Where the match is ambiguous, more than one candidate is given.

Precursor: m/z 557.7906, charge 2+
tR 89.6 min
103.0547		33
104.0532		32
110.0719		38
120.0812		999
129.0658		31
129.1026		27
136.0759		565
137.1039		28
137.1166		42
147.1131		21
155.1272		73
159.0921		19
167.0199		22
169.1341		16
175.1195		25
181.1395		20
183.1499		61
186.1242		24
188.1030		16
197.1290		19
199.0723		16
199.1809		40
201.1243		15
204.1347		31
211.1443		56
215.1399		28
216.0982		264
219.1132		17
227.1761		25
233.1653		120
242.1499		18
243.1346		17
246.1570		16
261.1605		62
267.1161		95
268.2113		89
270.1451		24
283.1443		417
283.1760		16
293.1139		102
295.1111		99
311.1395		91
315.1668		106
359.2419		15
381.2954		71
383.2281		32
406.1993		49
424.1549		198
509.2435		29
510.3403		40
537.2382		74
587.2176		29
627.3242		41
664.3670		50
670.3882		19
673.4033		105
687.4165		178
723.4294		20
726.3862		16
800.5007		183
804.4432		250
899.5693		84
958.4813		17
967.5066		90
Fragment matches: 120.08 = immonium F; 136.08 = immonium Y; 283.14 = a2; 804.44 = y6; 424.15 = int MYE; 673.40 = y5; 293.11 = int YE; 295.11 = int YM; 267.12 = int YM-CO; 311.14 = b2; 967.51 = y7; 268.21 = y2; 537.24 = int MYEI; 155.13 = y1; 381.30 = y3; 406.20 = int YEI; 137.12 = y1-H2O; 510.34 = y4; 199.18 = int IL-CO; 104.05 = immonium M; 587.22 = int YMYE; 215.14 = int EI-CO; 227.18 = int IL; 243.13 = int EI
Candidates, best first:
1) FYMYEILK[Label:13C(6)15N(2)] - 50%
2) FYMYELLK[Label:13C(6)15N(2)] - 50%
I/L variants: identical fragment masses.

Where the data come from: The sample was prepared from Homo sapiens. Sample details: strain: SNU-1; material: cells; health: stomach cancer; fraction: fraction 7. Digestion: trypsin. Instrument = Q Exactive; fragmentation = HCD.